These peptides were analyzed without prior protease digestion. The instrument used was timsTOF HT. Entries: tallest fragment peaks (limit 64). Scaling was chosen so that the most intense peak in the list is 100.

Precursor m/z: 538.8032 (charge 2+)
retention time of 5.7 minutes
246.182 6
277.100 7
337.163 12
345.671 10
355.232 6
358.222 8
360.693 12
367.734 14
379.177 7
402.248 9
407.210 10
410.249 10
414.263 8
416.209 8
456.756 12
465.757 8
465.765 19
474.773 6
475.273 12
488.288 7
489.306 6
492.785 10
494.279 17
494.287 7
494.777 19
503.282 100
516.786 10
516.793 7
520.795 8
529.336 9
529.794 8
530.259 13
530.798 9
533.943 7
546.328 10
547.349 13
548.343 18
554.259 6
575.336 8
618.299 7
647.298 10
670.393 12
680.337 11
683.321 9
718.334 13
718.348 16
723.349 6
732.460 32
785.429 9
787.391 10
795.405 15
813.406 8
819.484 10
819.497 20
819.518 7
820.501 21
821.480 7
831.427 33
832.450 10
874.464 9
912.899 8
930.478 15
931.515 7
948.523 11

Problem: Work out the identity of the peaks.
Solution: 246.182 [y2 +VK]; 547.349 [y5 +STI]; 732.460 [y7 +GK]; 819.497 [y8 +S]; 410.249 [y8++]; 948.523 [y9 +E]; 474.773 [y9++]; 503.282 [y10++ +G]; 530.259 [b6]; 718.334 [b8 +ST]; 831.427 [b9 +I]; 416.209 [b9++]; 930.478 [b10 +V]; 465.757 [b10++]; 529.336 [y5-H2O]; 358.222 [y7-NH3++]; 931.515 [y9-NH3]; 465.765 [y9-H2O++]; 494.279 [y10-H2O++]; 494.777 [y10-NH3++]; 813.406 [b9-H2O]; 407.210 [b9-H2O++]; 529.794 [precursor-H2O++]

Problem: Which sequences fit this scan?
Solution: AGESGKSTIVK
Match probability: 99%

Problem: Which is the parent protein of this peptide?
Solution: Guanine nucleotide-binding protein G(s) subunit alpha isoforms XLas (Gnas, Q6R0H7), residues 787 to 797; the same sequence is also encoded elsewhere (other genes: 9).

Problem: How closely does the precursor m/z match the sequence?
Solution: A theoretical m/z of 538.8009 puts the error at +4.2 ppm.